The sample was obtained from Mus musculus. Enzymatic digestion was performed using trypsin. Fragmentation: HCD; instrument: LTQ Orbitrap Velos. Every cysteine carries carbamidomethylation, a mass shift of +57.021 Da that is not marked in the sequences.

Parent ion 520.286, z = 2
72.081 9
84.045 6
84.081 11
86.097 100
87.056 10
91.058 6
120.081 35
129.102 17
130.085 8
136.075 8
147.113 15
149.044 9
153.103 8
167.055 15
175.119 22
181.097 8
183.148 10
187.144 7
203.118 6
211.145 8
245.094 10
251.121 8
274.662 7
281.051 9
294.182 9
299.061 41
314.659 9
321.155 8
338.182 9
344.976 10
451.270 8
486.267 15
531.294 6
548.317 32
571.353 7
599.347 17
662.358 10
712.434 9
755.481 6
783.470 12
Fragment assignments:
147.113,y1+ +K
294.182,y2+ +F
245.094,b2+ +PM[Oxidation]
129.102,y1-H2O+
130.085,y1-NH3+
181.097,b2-CH4SO+
84.045,imm Q-NH3
84.081,imm K-NH3
86.097,imm L/I
120.081,imm F
Suggested sequence: PM[Oxidation]LLQFFK (outside chance)
Precursor neutral mass: 1038.557 Da